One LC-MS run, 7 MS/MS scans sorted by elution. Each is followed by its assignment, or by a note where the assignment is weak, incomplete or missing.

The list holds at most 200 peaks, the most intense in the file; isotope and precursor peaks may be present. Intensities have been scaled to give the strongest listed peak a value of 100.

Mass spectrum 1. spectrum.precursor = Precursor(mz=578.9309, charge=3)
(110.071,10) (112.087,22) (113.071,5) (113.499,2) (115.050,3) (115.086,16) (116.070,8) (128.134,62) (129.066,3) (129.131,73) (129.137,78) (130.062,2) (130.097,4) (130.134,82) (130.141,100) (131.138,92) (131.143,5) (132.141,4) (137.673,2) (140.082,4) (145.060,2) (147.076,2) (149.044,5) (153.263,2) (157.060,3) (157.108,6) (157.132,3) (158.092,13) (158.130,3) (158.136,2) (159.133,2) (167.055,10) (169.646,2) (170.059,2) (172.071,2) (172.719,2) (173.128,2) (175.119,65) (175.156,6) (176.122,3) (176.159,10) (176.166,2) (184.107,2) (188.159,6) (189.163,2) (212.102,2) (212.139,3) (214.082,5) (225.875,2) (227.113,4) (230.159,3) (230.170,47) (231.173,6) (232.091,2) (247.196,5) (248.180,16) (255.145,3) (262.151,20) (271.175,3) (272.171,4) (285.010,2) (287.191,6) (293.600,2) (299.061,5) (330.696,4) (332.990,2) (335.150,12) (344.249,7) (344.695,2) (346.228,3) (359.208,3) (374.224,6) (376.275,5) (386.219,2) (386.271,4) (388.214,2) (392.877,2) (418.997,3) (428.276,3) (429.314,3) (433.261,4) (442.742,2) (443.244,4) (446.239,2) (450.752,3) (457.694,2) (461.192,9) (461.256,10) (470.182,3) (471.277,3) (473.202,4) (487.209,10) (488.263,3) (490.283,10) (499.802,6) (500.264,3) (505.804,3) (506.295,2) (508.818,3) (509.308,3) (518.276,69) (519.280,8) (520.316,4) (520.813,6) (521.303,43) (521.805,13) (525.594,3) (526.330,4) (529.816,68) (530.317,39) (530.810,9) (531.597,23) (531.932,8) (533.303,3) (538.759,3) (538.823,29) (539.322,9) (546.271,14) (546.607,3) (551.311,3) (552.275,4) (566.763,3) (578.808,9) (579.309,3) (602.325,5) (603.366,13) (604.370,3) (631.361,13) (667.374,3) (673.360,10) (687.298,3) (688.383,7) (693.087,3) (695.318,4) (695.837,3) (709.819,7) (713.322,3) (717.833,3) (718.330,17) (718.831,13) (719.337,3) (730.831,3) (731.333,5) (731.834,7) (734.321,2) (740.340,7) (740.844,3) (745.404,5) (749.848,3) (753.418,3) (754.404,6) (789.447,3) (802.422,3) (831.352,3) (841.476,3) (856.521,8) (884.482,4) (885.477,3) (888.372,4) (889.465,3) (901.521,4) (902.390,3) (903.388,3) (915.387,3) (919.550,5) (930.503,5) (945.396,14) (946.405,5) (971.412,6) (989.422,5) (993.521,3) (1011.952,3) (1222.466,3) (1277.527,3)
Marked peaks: 175.12 [y1], 335.15 [y2], 287.19 [b1], 374.22 [b2], 461.26 [b3], 518.28 [b4], 631.36 [b5], 688.38 [b6], 745.40 [b7], 802.42 [b8], 889.47 [b9], 157.11 [y1-H2O], 158.09 [y1-NH3], 443.24 [b3-H2O], 500.26 [b4-H2O], 346.23 [a2], 433.26 [a3], 490.28 [a4], 603.37 [a5], 546.27 [precursor-H3PO4 3+], 172.07 [int(GGG)], 214.08 [int(SSG-H2O)], 232.09 [int(SSG)], 112.09 [immonium R-NH3], 230.17 [whole tag], 128.13 [reporter], 129.13 [reporter], 129.14 [reporter], 130.13 [reporter], 130.14 [reporter], 131.14 [reporter], 131.14 [reporter], 132.14 [reporter iso1], 176.12 [y1 iso1], 231.17 [whole tag iso1], 519.28 [b4 iso1], 546.61 [precursor-H3PO4 3+ iso1], 604.37 [a5 iso1]
Proposed sequence: (tmt)-GSSGLGGGSSRTS(ph)C(cam)R
Confidence in the match: low, 40%
Other contenders: (tmt)-GSSGLGGGSSRT(ph)SC(cam)R - very low, 30%; (tmt)-GSSGLGGGSS(ph)RTSC(cam)R - very low, 20%; (tmt)-GSSGLGGGS(ph)SRTSC(cam)R - very low, 10%
The fragments leave the site open.

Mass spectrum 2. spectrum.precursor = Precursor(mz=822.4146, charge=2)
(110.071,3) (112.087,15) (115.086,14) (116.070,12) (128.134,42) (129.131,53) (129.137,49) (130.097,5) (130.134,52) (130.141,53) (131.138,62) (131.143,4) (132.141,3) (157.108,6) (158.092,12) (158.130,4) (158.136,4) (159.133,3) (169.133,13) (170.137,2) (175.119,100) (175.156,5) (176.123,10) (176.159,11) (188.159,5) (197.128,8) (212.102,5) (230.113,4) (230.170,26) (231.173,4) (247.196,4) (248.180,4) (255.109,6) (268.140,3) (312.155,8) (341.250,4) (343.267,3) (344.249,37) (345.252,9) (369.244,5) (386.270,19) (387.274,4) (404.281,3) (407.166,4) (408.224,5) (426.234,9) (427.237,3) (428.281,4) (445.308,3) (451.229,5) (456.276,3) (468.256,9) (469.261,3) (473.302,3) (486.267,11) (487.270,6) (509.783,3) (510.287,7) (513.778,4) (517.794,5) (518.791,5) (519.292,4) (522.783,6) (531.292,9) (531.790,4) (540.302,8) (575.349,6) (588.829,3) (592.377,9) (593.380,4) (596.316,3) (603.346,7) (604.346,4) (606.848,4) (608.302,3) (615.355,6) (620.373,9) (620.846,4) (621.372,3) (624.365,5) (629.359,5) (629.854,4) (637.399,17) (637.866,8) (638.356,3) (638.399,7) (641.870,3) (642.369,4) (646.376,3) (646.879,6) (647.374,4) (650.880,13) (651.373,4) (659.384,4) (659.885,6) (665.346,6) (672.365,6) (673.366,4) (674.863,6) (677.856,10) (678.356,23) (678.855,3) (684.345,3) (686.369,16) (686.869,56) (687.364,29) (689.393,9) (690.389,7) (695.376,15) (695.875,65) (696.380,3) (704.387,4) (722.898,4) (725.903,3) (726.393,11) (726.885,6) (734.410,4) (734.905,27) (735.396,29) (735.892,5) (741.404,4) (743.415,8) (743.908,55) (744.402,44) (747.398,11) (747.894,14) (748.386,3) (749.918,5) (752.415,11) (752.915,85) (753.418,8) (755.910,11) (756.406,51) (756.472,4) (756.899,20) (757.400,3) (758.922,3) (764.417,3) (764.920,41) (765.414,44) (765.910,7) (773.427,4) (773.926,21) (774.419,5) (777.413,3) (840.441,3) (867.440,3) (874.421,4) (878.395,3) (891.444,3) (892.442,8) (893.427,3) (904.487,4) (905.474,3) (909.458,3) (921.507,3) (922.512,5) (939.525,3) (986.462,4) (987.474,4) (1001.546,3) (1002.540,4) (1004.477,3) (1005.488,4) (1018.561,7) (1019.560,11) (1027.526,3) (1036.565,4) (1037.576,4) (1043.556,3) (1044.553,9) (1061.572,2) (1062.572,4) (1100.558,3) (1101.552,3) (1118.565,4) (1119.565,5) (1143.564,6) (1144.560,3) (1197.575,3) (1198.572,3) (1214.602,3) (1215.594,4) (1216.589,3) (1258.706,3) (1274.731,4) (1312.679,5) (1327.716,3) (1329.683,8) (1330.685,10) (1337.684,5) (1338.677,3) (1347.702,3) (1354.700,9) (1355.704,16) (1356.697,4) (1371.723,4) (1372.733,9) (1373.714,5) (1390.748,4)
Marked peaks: 175.12 [y1], 486.27 [y4], 642.37 [y5], 386.27 [b1], 473.30 [b2], 620.37 [b3], 1354.70 [b9], 677.86 [b9 2+], 157.11 [y1-H2O], 158.09 [y1-NH3], 468.26 [y4-H2O], 624.37 [y5-H2O], 752.42 [y6-H2O], 456.28 [b2-NH3], 603.35 [b3-NH3], 689.39 [b4-H2O], 904.49 [b6-H3PO4], 1371.72 [b10-H3PO4], 686.37 [b10-H3PO4 2+], 445.31 [a2], 592.38 [a3], 773.43 [precursor-H3PO4 2+], 112.09 [immonium R-NH3], 230.17 [whole tag], 128.13 [reporter], 129.13 [reporter], 129.14 [reporter], 130.13 [reporter], 130.14 [reporter], 131.14 [reporter], 131.14 [reporter], 132.14 [reporter iso1], 176.12 [y1 iso1], 231.17 [whole tag iso1], 387.27 [b1 iso1], 469.26 [y4-H2O iso1], 487.27 [y4 iso1], 593.38 [a3 iso1], 604.35 [b3-NH3 iso1], 621.37 [b3 iso1], 753.42 [y6-H2O iso1]
Proposed sequence: (tmt)-RSFSS(ph)QRPVDR
Confidence in the match: medium, 70%
Other contenders: (tmt)-RSFS(ph)SQRPVDR - very low, 30%
The fragments leave the site open.

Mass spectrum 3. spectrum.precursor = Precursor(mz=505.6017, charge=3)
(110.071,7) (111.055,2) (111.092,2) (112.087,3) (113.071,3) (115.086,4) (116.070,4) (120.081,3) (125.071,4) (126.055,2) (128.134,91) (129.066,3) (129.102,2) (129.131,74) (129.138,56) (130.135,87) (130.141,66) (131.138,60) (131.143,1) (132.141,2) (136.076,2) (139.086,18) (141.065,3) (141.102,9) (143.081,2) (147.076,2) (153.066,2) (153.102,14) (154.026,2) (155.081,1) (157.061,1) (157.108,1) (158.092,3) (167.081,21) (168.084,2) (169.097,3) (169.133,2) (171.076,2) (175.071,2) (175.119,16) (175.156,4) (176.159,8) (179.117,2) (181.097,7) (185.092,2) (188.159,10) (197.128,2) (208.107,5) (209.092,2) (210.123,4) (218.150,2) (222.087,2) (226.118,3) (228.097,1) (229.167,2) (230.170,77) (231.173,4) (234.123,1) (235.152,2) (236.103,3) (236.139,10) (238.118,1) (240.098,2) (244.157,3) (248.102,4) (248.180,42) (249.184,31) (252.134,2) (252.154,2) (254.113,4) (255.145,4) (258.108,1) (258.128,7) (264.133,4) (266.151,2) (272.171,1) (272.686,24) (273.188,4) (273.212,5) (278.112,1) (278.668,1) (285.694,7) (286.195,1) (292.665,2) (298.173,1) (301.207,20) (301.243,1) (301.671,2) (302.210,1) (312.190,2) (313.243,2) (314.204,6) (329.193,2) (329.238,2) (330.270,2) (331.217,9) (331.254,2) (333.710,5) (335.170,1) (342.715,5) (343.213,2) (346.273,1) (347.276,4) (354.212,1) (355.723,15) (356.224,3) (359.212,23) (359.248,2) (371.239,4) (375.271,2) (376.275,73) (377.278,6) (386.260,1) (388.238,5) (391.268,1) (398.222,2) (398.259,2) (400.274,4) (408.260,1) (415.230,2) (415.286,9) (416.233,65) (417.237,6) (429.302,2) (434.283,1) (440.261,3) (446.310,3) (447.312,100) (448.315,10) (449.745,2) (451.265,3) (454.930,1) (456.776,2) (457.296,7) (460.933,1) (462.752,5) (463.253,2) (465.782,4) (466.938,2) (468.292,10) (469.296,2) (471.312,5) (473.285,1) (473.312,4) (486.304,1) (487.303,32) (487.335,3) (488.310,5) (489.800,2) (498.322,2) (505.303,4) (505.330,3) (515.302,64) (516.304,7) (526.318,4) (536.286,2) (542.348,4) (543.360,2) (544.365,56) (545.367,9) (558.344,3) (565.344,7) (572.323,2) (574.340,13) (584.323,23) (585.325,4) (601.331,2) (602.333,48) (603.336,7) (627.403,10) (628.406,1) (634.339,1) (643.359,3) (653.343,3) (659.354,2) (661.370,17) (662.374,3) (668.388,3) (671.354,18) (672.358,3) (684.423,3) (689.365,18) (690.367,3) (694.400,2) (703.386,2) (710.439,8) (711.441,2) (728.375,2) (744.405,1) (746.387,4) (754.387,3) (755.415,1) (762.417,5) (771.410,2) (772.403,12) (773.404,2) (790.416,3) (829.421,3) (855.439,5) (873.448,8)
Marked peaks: 376.28 [y1], 447.31 [y2], 544.37 [y3], 272.69 [y3 2+], 359.21 [b1], 416.23 [b2], 515.30 [b3], 602.33 [b4], 689.37 [b5], 790.42 [b6], 359.25 [y1-NH3], 429.30 [y2-H2O], 627.40 [y4-H3PO4], 314.20 [y4-H3PO4 2+], 398.22 [b2-H2O], 584.32 [b4-H2O], 671.35 [b5-H2O], 772.40 [b6-H2O], 873.45 [b7-H3PO4], 331.22 [a1], 388.24 [a2], 487.30 [a3], 574.34 [a4], 661.37 [a5], 762.42 [a6], 141.10 [int(PA-CO)], 147.08 [int(SS-CO)], 157.06 [int(SS-H2O)], 169.10 [int(PA)], 175.07 [int(SS)], 230.17 [whole tag], 128.13 [reporter], 129.13 [reporter], 129.14 [reporter], 130.14 [reporter], 130.14 [reporter], 131.14 [reporter], 131.14 [reporter], 132.14 [reporter iso1], 231.17 [whole tag iso1], 273.19 [y3 2+ iso1], 377.28 [y1 iso1], 417.24 [b2 iso1], 448.32 [y2 iso1], 488.31 [a3 iso1], 516.30 [b3 iso1], 545.37 [y3 iso1], 585.33 [b4-H2O iso1], 603.34 [b4 iso1], 628.41 [y4-H3PO4 iso1], 662.37 [a5 iso1], 672.36 [b5-H2O iso1], 690.37 [b5 iso1], 773.40 [b6-H2O iso1]
Proposed sequence: (tmt)-EGVSSTT(ph)PAK(tmt)
Confidence in the match: high, 98%
Other contenders: none

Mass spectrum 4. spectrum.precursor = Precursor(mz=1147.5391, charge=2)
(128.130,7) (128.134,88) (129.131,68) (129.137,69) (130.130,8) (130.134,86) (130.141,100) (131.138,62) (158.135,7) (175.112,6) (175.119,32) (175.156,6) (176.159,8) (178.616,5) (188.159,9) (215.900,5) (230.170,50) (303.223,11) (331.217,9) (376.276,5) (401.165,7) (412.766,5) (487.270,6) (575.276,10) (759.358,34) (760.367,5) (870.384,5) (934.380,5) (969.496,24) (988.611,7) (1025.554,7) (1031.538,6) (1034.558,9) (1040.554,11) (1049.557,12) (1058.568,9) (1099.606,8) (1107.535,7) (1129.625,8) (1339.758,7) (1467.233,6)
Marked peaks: 175.12 [y1], 575.28 [y5], 759.36 [y7], 969.50 [y9], 331.22 [b1], 487.27 [b3-H3PO4], 303.22 [a1], 401.17 [int(PTSD)], 230.17 [whole tag], 128.13 [reporter], 128.13 [reporter], 129.13 [reporter], 129.14 [reporter], 130.13 [reporter], 130.13 [reporter], 130.14 [reporter], 131.14 [reporter], 760.37 [y7 iso1]
Proposed sequence: (tmt)-TSS(ph)K(tmt)ESS(ph)PIPSPTSDR
Confidence in the match: low, 40%
Other contenders: (tmt)-TS(ph)SK(tmt)ESS(ph)PIPSPTSDR - very low, 25%; (tmt)-TSSK(tmt)ES(ph)S(ph)PIPSPTSDR - very low, 15%
The fragments leave the site open.

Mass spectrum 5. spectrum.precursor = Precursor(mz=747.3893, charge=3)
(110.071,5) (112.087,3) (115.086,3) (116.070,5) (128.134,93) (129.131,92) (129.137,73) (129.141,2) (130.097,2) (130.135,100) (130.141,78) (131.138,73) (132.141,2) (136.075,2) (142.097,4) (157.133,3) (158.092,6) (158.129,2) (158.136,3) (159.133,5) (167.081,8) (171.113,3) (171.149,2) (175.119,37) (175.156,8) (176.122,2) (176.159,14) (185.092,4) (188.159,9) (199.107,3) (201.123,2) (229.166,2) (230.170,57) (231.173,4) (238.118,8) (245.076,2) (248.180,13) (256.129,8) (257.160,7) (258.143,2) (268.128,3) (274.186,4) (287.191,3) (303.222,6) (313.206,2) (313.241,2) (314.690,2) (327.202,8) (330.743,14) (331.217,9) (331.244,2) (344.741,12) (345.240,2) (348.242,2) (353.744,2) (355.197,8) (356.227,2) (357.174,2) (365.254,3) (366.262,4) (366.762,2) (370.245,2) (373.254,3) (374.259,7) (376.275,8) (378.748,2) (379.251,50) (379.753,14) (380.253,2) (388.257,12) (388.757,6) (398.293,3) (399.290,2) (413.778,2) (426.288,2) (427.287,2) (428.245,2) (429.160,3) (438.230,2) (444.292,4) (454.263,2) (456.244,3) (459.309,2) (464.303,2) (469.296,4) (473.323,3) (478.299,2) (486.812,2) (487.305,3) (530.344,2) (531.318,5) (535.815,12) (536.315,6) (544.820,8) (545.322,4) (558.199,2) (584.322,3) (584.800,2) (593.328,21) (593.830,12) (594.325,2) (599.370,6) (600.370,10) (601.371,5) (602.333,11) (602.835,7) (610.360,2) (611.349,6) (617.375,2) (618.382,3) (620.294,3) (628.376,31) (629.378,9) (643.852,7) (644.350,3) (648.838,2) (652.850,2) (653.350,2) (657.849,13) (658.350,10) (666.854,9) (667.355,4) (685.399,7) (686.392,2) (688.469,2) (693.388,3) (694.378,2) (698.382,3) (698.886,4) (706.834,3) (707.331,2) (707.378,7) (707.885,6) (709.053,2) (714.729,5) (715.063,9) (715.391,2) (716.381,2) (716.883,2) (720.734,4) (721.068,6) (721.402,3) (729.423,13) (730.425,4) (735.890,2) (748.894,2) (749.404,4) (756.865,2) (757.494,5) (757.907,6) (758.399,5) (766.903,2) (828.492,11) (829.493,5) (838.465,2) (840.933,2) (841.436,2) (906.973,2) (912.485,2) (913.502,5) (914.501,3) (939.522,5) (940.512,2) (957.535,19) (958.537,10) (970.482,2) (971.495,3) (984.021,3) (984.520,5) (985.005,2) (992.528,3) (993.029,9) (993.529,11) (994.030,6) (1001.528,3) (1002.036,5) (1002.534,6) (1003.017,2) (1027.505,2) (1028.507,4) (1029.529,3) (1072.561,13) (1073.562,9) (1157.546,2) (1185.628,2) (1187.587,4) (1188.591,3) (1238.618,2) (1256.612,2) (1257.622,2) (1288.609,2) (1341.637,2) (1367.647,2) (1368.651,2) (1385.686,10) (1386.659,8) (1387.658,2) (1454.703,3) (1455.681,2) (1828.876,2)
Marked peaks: 175.12 [y1], 274.19 [y2], 373.25 [y3], 444.29 [y4], 531.32 [y5], 628.38 [y6], 314.69 [y6 2+], 729.42 [y7], 828.49 [y8], 957.54 [y9], 1072.56 [y10], 1187.59 [y11], 1385.69 [y13], 331.22 [b1], 688.47 [b2], 344.74 [b2 2+], 584.80 [b6 2+], 706.83 [b8 2+], 158.09 [y1-NH3], 257.16 [y2-NH3], 356.23 [y3-NH3], 610.36 [y6-H2O], 611.35 [y6-NH3], 939.52 [y9-H2O], 940.51 [y9-NH3], 1454.70 [y14-H3PO4], 757.49 [b3-H3PO4], 379.25 [b3-H3PO4 2+], 478.30 [b5-H3PO4 2+], 535.82 [b6-H3PO4 2+], 593.33 [b7-H3PO4 2+], 657.85 [b8-H3PO4 2+], 707.38 [b9-H3PO4 2+], 757.91 [b10-H3PO4 2+], 303.22 [a1], 714.73 [precursor-H3PO4 3+], 167.08 [int(PS-H2O)], 171.11 [int(AV)], 185.09 [int(PS)], 199.11 [int(PT)], 201.12 [int(VT)], 238.12 [int(PSA-H2O)], 245.08 [int(DE)], 256.13 [int(PSA)], 258.14 [int(SAV)], 355.20 [int(PSAV)], 357.17 [int(TPSA)], 429.16 [int(PTDD)], 454.26 [int(PSAVV)], 558.20 [int(PTDDE)], 112.09 [immonium R-NH3], 230.17 [whole tag], 128.13 [reporter], 129.13 [reporter], 129.14 [reporter], 129.14 [reporter], 130.14 [reporter], 130.14 [reporter], 131.14 [reporter], 132.14 [reporter iso1], 176.12 [y1 iso1], 231.17 [whole tag iso1], 345.24 [b2 2+ iso1], 379.75 [b3-H3PO4 2+ iso1], 380.25 [b3-H3PO4 2+ iso2], 536.32 [b6-H3PO4 2+ iso1], 593.83 [b7-H3PO4 2+ iso1], 629.38 [y6 iso1], 658.35 [b8-H3PO4 2+ iso1], 707.33 [b8 2+ iso1], 707.89 [b9-H3PO4 2+ iso1], 715.06 [precursor-H3PO4 3+ iso1], 730.43 [y7 iso1], 829.49 [y8 iso1], 958.54 [y9 iso1], 1073.56 [y10 iso1], 1188.59 [y11 iso1]
Proposed sequence: (tmt)-TK(tmt)S(ph)PTDDEVTPSAVVR
Confidence in the match: high, 98%
Other contenders: none

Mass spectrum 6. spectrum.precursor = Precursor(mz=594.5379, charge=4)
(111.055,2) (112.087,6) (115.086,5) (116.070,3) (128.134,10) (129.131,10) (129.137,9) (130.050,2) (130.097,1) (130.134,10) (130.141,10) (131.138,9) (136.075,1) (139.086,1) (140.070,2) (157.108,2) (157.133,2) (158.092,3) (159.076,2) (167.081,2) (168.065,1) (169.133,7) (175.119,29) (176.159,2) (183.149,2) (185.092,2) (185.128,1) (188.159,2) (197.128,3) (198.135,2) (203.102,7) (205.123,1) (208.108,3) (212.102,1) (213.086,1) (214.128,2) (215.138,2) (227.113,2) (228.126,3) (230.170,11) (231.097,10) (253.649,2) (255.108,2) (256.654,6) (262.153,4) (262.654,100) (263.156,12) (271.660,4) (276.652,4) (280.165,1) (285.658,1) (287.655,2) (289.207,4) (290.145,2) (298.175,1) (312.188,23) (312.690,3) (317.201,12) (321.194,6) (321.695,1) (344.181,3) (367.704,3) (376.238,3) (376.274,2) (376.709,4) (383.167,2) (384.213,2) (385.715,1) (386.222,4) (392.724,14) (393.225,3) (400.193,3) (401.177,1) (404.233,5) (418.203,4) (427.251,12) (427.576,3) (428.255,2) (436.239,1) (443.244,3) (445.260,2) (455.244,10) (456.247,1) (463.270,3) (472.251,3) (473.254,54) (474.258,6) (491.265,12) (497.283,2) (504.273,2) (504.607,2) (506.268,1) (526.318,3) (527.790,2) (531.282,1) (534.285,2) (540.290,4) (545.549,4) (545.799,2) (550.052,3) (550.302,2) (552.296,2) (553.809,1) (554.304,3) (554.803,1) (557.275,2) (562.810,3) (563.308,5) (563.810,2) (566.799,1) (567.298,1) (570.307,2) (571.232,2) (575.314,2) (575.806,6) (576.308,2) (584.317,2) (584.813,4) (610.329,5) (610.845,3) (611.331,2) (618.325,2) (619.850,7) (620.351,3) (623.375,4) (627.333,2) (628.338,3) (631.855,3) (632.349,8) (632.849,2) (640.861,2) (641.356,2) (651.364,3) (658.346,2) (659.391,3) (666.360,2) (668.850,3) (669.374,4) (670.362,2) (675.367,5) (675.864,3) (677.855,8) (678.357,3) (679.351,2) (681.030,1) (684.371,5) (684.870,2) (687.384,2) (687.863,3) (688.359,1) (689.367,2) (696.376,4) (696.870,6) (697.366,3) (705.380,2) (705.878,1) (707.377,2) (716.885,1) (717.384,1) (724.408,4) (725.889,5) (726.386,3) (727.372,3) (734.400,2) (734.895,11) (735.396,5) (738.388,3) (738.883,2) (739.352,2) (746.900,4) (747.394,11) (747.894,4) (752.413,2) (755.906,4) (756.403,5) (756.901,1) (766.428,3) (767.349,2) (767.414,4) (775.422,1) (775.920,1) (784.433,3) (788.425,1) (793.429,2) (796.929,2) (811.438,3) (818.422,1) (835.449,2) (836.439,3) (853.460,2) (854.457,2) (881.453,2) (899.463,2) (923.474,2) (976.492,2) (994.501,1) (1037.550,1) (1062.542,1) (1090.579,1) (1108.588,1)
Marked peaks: 175.12 [y1], 290.15 [y2], 418.20 [y3], 287.66 [y4 2+], 687.38 [y5], 784.43 [y6], 392.72 [y6 2+], 262.15 [y6 3+], 317.20 [b1], 404.23 [b2], 571.23 [b3], 767.35 [b5], 157.11 [y1-H2O], 158.09 [y1-NH3], 400.19 [y3-H2O], 401.18 [y3-NH3], 557.28 [y4-NH3], 670.36 [y5-NH3], 766.43 [y6-H2O], 767.41 [y6-NH3], 384.21 [y6-NH3 2+], 853.46 [y7-H3PO4], 584.32 [y10-H3PO4 2+], 640.86 [y11-H3PO4 2+], 705.38 [y12-H3PO4 2+], 755.91 [y13-H3PO4 2+], 386.22 [b2-H2O], 473.25 [b3-H3PO4], 570.31 [b4-H3PO4], 669.37 [b5-H3PO4], 899.46 [b7-H3PO4], 994.50 [b16-H3PO4 2+], 289.21 [a1], 376.24 [a2], 739.35 [a5], 280.17 [int(PVT-H2O)], 298.18 [int(PVT)], 344.18 [int(TEL)], 610.33 [int(PIRQD)], 112.09 [immonium R-NH3], 230.17 [whole tag], 128.13 [reporter], 129.13 [reporter], 129.14 [reporter], 130.13 [reporter], 130.14 [reporter], 131.14 [reporter], 393.23 [y6 2+ iso1], 474.26 [b3-H3PO4 iso1], 611.33 [int(PIRQD) iso1], 705.88 [y12-H3PO4 2+ iso1], 756.40 [y13-H3PO4 2+ iso1], 756.90 [y13-H3PO4 2+ iso2], 854.46 [y7-H3PO4 iso1]
Proposed sequence: (tmt)-SSS(ph)PVTELASRS(ph)PIRQDR
Confidence in the match: fairly high, 90%
Other contenders: (tmt)-SSS(ph)PVTELAS(ph)RSPIRQDR - very low, 5%
The fragments leave the site open.

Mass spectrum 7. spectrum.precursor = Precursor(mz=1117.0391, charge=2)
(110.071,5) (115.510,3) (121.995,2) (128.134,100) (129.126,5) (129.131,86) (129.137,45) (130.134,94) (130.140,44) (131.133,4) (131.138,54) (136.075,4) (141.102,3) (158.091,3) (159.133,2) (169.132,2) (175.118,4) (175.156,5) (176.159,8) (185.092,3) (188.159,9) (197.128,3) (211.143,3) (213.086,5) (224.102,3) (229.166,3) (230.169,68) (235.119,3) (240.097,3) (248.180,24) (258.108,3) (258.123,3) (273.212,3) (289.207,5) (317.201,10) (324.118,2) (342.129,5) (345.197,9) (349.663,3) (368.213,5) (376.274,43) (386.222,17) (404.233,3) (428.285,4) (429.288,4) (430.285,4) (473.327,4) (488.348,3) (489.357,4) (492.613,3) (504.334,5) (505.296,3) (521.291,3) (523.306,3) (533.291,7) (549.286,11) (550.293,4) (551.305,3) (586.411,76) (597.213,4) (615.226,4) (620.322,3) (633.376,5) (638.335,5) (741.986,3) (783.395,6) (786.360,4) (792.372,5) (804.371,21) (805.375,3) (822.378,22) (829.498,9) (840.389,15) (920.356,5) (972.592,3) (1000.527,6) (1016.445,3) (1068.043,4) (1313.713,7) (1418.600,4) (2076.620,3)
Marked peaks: 376.27 [y1], 489.36 [y2], 586.41 [y3], 972.59 [y7], 1313.71 [y10], 317.20 [b1], 404.23 [b2], 551.31 [b3], 638.34 [b4], 920.36 [b6], 386.22 [b2-H2O], 533.29 [b3-H2O], 620.32 [b4-H2O], 822.38 [b6-H3PO4], 289.21 [a1], 523.31 [a3], 1068.04 [precursor-H3PO4 2+], 324.12 [int(PDE-H2O)], 342.13 [int(PDE)], 615.23 [int(PDESEG)], 230.17 [whole tag], 128.13 [reporter], 129.13 [reporter], 129.13 [reporter], 129.14 [reporter], 130.13 [reporter], 130.14 [reporter], 131.13 [reporter], 131.14 [reporter]
Proposed sequence: (tmt)-SSFSS(ph)DPDESEGIPLK(tmt)
Confidence in the match: fairly high, 95%
Other contenders: (tmt)-SSFS(ph)SDPDESEGIPLK(tmt) - very low, 5%
The fragments leave the site open.

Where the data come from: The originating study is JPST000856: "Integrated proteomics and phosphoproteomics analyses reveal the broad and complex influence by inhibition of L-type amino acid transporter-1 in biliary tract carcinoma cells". Organism(s): Homo sapiens. Recorded for this sample: strain: KKU-213; material: biliary tract cancer cells; extract: IMAC phosphopeptide enrichment. Enzyme used for proteolysis: trypsin. Data were collected on Q Exactive.